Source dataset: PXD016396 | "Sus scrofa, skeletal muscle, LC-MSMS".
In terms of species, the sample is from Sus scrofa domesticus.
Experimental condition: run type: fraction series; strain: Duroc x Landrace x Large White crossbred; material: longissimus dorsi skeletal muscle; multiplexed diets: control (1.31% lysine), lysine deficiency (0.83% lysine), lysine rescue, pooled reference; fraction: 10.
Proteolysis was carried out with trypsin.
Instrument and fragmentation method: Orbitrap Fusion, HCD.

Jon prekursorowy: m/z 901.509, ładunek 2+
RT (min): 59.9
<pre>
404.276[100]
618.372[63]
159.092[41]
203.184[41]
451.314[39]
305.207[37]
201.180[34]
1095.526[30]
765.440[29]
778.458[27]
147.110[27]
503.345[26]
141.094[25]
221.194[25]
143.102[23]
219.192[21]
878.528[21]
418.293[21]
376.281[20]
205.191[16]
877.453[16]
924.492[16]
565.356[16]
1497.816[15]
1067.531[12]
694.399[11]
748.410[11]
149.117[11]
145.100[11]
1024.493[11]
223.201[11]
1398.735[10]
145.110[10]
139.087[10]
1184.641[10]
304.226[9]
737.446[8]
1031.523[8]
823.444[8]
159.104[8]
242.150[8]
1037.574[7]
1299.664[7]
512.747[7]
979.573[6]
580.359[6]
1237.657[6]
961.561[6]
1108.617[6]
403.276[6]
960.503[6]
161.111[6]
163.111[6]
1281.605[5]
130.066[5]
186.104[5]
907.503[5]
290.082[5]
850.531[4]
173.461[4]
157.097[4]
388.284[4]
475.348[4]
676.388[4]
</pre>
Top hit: [iTRAQ8plex]-VVDFLTEENK[iTRAQ8plex]
Match probability: 99%
Modified residues: an iTRAQ 8-plex tag on the N-terminus and an iTRAQ 8-plex tag on K10
Monoisotopic mass: 1801.0083 Da
Explained intensity: 42%
Backbone bonds with an ion: 9 of 9
Precursor neutral mass: 1801.003 Da
Specificity: one end was not made by the enzyme
Stretches of unproven order: none
Interpreted peaks:
<pre>
404.276[100] b1
618.372[63] b3
159.092[41] n/a
203.184[41] n/a
451.314[39] y1
305.207[37] n/a
201.180[34] n/a
1095.526[30] n/a
765.440[29] b4
778.458[27] n/a
147.110[27] n/a
503.345[26] b2
141.094[25] n/a
221.194[25] n/a
143.102[23] n/a
219.192[21] n/a
878.528[21] b5
418.293[21] n/a
376.281[20] a1
205.191[16] n/a
877.453[16] n/a
924.492[16] y5
565.356[16] y2
1497.816[15] n/a
1067.531[12] n/a
694.399[11] y3
748.410[11] n/a
149.117[11] n/a
145.100[11] n/a
1024.493[11] n/a
223.201[11] n/a
1398.735[10] y9
145.110[10] n/a
139.087[10] n/a
1184.641[10] y7
304.226[9] n/a
737.446[8] a4
1031.523[8] n/a
823.444[8] y4
159.104[8] n/a
242.150[8] n/a
1037.574[7] y6
1299.664[7] y8
512.747[7] n/a
979.573[6] b6
580.359[6] n/a
1237.657[6] b8
961.561[6] b6-H2O
1108.617[6] b7
403.276[6] n/a
960.503[6] n/a
161.111[6] n/a
163.111[6] n/a
1281.605[5] n/a
130.066[5] n/a
186.104[5] n/a
907.503[5] n/a
290.082[5] n/a
850.531[4] a5
173.461[4] n/a
157.097[4] n/a
388.284[4] n/a
475.348[4] a2
676.388[4] y3-H2O
</pre>